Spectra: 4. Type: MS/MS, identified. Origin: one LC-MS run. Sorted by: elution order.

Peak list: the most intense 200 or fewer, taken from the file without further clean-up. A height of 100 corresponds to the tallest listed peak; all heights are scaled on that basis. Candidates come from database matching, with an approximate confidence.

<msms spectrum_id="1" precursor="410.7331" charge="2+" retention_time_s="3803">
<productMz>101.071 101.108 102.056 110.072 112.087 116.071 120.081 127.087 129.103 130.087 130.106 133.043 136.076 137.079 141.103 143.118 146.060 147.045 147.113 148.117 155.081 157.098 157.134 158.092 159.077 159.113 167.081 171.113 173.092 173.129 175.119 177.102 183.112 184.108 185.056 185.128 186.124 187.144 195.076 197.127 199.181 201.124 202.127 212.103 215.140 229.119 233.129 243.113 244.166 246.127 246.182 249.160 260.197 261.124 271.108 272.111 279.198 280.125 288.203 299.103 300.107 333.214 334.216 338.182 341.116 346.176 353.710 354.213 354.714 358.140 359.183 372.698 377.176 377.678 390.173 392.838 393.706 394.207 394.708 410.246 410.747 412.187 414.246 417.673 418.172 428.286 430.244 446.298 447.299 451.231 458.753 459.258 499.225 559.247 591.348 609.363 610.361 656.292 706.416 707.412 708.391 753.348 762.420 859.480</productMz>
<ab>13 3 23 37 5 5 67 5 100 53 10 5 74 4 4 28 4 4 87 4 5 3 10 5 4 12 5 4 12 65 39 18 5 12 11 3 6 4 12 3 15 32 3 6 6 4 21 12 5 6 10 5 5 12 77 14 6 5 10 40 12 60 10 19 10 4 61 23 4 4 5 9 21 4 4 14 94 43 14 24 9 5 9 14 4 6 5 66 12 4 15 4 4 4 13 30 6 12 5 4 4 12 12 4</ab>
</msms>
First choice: NPYLSVK
Match probability: 99%
Other contenders: nothing close
Calculated monoisotopic mass: 819.4491 Da
Intensity explained: 38%
Neutral mass: 819.452 Da
Fragment annotation: y1-H2O 129.10 | y1 147.11 | imm Y 136.08 | y4 446.30 | y6(2+) 353.71 | y3 333.21 | y1-NH3 130.09 | y5 609.36 | y6(2+) M+1 354.21 | y5-H2O 591.35 | b2-NH3 195.08 | y4 M+1 447.30 | a2 184.11 | y3 M+1 334.22 | y1-H2O M+1 130.11 | y2 246.18 | b2 212.10 | y5 M+1 610.36 | y4-H2O 428.29 | y4-NH3(2+) 215.14 | y6 706.42 | b3-NH3 358.14 | y1 M+1 148.12 | y6(2+) M+2 354.71 | imm Y M+1 137.08 | imm K 101.11

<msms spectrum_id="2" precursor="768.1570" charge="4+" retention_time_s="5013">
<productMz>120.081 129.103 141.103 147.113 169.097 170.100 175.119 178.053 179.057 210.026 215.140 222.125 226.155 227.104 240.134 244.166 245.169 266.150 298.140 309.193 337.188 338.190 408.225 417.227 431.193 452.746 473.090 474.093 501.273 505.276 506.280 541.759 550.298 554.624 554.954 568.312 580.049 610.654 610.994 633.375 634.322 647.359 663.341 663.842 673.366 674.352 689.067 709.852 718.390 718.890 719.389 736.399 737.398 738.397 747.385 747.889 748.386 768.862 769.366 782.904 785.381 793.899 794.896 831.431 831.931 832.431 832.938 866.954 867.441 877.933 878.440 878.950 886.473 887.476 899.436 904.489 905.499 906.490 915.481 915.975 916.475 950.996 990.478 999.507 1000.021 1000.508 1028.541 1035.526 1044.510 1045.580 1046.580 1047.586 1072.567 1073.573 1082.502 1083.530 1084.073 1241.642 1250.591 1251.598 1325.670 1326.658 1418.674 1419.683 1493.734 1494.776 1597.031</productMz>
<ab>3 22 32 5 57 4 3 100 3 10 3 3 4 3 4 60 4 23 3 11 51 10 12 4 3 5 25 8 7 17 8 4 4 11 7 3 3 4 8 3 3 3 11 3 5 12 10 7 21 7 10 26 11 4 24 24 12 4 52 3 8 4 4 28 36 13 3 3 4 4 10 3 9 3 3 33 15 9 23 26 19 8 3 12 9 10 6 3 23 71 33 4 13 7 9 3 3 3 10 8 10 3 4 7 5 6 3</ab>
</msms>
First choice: EAAKPAPAPAPAPAPAPAPAPEAPKEPAFDPK
Match probability: 99%
Other contenders: nothing close
Calculated monoisotopic mass: 3068.5971 Da
Intensity explained: 54%
Taxon: Homo sapiens
Neutral mass: 3068.599 Da
Fragment annotation: y2 244.17 | PAPA internal 337.19 | y16(2+) M+1 831.93 | b10 904.49 | y16(2+) 831.43 | b8 736.40 | y18(2+) M+1 915.98 | y14(2+) M+1 747.89 | y14(2+) 747.39 | y18(2+) 915.48 | PAP internal 266.15 | y1-H2O 129.10 | b8-H2O 718.39 | y18(2+) M+2 916.48 | PAPAPA internal 505.28 | b10 M+1 905.50 | b12 1072.57 | y16(2+) M+2 832.43 | b9-H2O(2+) 408.23 | y14(2+) M+2 748.39 | y6 674.35 | y20(2+) 999.51 | b8 M+1 737.40 | y16(3+) 554.62 | y12(2+) 663.34 | y12 1325.67 | PAPA internal M+1 338.19 | b8-H2O M+1 719.39 | b10-H2O 886.47 | y7-H2O 785.38 | y19(2+) 951.00 | y18(3+) M+1 610.99 | PAPAPA internal M+1 506.28 | b11(2+) 501.27 | y16(3+) M+1 554.95 | b12 M+1 1073.57 | y9 1028.54 | b10(2+) 452.75 | y1 147.11 | y2 M+1 245.17 | y18(3+) 610.65 | b9(2+) 417.23 | b5-H2O(2+) 240.13 | y2-H2O 226.16 | y10(2+) 550.30 | b8 M+2 738.40 | b6 568.31 | y16(2+) M+3 832.94 | y15(2+) 782.90 | imm F 120.08 | y17(2+) 866.95 | APE internal 298.14 | y12(2+) M+1 663.84 | y19(3+) 634.32 | b10-H2O M+1 887.48 | PAFD internal 431.19 | b7-H2O 647.36

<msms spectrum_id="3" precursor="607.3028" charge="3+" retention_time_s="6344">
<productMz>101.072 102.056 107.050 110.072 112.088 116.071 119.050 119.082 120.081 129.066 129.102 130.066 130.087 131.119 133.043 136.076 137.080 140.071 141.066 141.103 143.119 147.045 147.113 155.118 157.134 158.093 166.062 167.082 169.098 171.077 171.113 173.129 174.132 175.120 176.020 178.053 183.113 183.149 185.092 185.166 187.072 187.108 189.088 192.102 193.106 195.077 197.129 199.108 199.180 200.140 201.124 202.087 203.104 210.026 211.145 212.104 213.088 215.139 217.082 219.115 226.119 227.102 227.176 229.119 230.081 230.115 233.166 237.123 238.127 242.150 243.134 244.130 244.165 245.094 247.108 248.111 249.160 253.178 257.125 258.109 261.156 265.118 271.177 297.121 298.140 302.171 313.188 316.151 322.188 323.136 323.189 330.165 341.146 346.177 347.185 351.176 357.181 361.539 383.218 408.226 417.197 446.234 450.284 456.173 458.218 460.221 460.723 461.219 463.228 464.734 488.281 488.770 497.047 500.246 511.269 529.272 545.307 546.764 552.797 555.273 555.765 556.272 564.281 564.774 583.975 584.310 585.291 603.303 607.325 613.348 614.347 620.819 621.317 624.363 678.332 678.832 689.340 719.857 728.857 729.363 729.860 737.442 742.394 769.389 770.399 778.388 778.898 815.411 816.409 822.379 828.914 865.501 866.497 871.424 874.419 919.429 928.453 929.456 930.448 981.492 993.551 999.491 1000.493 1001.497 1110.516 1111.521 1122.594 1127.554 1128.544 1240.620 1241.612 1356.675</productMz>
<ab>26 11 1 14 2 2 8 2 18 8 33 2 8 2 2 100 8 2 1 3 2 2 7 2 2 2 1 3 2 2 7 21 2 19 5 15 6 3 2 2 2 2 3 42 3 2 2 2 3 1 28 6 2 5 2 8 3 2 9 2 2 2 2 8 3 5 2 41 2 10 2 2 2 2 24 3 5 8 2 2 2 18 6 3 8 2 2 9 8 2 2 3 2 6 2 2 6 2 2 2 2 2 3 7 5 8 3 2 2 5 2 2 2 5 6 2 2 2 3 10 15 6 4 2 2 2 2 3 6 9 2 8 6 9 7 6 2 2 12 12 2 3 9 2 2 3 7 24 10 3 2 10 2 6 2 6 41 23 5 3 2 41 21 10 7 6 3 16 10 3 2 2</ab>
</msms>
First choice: YTVTDLQAGEEYKFR
Match probability: 99%
Other contenders: nothing close
Calculated monoisotopic mass: 1818.8788 Da
Intensity explained: 61%
Neutral mass: 1818.887 Da
Fragment annotation: imm Y 136.08 | a2 237.12 | y8 999.49 | y7 928.45 | TV internal 201.12 | imm Q 101.07 | b2-H2O 247.11 | y7 M+1 929.46 | y8 M+1 1000.49 | TV-CO internal 173.13 | y1 175.12 | b2 265.12 | imm F 120.08 | y9 1127.55 | y9-NH3(2+) 555.77 | y12(2+) M+1 729.36 | y12(2+) 728.86 | imm E 102.06 | y8 M+2 1001.50 | y9-H2O(2+) 555.27 | LQ internal 242.15 | y5 742.39 | TD internal 217.08 | VTD internal 316.15 | y4 613.35 | imm Y M+1 137.08 | DL internal 229.12 | AG internal 129.07 | y10(2+) 620.82 | y2 322.19 | VTD-H2O internal 298.14 | y9-NH3 1110.52 | y11(2+) 678.33 | y10(2+) M+1 621.32 | b3-H2O 346.18 | TV-H2O internal 183.11 | y9-NH3 M+1 1111.52 | y9-NH3(2+) M+1 556.27 | y6 871.42 | y11(2+) M+1 678.83 | y8(2+) 500.25 | y7(2+) 464.73 | y9(2+) 564.28 | TDL internal 330.17 | y3 450.28 | b2-H2O M+1 248.11 | y13(2+) 778.39 | y10 1240.62 | TD-CO internal 189.09 | y8-H2O 981.49 | TVTD internal 417.20 | b8-H2O 874.42 | y14(2+) 828.91 | GE internal 187.07 | TVT internal 302.17 | y10 M+1 1241.61 | y4 M+1 614.35 | y12-H2O(2+) 719.86 | QAG internal 257.13 | y12(2+) M+2 729.86 | a2 M+1 238.13 | TV-CO internal M+1 174.13 | y13-H2O(2+) 769.39 | y2 M+1 323.19 | y1-NH3 158.09 | LQA internal 313.19 | AGE internal 258.11 | imm R-NH3 112.09

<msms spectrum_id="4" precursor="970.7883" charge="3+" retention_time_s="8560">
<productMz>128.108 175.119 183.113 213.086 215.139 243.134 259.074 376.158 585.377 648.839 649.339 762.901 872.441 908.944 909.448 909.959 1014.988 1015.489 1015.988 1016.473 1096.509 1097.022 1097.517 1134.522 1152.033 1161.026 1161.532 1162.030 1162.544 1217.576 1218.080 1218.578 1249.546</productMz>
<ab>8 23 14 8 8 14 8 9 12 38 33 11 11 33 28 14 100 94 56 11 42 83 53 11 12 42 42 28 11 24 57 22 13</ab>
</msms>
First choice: VTEM[+15.9949]LEYPDYELDERYQEGIFVR
Match probability: 90%
Other contenders: nothing close
Calculated monoisotopic mass: 2909.3429 Da
Intensity explained: 75%
Taxon: Homo sapiens
Neutral mass: 2909.343 Da
Fragment annotation: y16(2+) 1014.99 | y16(2+) M+1 1015.49 | y19(2+) M+1 1218.08 | y16(2+) M+2 1015.99 | y17(2+) 1096.51 | y18(2+) 1161.03 | y18(2+) M+1 1161.53 | y10(2+) 648.84 | y10(2+) M+1 649.34 | y14(2+) 908.94 | y14(2+) M+1 909.45 | y18(2+) M+2 1162.03 | y19(2+) 1217.58 | y1 175.12 | y19(2+) M+2 1218.58 | LE internal 243.13 | b2-H2O 183.11 | y18-H2O(2+) 1152.03 | y12(2+) 762.90 | LE-CO internal 215.14 | PD internal 213.09

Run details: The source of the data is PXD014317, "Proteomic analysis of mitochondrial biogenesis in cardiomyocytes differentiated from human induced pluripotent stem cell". Organisms in this study: Homo sapiens and Mus musculus. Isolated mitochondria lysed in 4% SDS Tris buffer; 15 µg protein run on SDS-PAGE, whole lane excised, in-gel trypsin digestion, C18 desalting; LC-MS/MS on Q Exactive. The sample: material: iPSC-derived cardiomyocytes; time: day 39 of differentiation; extract: mitochondria-enriched protein extract. Proteins were subjected to digestion with trypsin. These spectra were measured on Q Exactive.